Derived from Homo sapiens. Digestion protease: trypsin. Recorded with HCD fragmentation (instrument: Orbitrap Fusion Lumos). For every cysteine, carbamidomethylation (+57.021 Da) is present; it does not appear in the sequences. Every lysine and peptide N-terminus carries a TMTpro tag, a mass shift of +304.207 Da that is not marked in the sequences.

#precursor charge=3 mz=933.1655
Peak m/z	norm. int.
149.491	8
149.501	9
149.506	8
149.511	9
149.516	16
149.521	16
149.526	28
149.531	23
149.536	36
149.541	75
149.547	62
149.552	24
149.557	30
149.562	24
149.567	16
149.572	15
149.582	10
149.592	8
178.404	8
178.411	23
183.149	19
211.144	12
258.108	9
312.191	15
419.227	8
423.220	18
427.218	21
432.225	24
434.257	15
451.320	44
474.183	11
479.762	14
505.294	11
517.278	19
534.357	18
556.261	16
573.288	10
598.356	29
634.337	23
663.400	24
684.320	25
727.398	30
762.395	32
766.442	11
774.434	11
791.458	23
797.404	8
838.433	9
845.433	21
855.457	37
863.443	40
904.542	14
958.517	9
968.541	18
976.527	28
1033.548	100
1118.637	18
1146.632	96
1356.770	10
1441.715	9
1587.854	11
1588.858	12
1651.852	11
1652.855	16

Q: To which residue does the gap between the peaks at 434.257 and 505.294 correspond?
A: Difference 71.037, in line with alanine (A) (residue mass 71.037).

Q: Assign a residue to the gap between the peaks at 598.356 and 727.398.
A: The residue mass of glutamate (E) is 129.043, which matches the gap of 129.042.

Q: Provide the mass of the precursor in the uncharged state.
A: Subtract 1.00728 from the m/z and multiply the result by 3: 2796.475 Da.

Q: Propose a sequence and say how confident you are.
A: EAEQTLGLPITDEQIQEM[Oxidation]K (prob. 99%)

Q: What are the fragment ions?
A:
b7: 1033.548
b8: 1146.632
y1: 451.320
b5: 863.443
y4: 855.457
b4: 762.395
y3: 727.398
y2: 598.356
b6: 976.527
PITDEQ internal: 684.320
y3-CH4SO: 663.400
b3: 634.337
y4-CH4SO: 791.458
b5-H2O: 845.433
PITD internal: 427.218
LP-CO internal: 183.149
a8: 1118.637
y5: 968.541
y2-CH4SO: 534.357
PITDE internal: 556.261
y11 M+1: 1652.855
b1: 434.257
PIT internal: 312.191
y5-CH4SO: 904.542
y11-CH4SO M+1: 1588.858
LP internal: 211.144
b2: 505.294
TDEQ internal: 474.183
y11-CH4SO: 1587.854
y11: 1651.852
b10: 1356.770
y9: 1441.715
EQ internal: 258.108
b6-H2O: 958.517
y4-NH3: 838.433
y4-H2O 2+: 419.227

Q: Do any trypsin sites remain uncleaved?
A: No missed cleavages.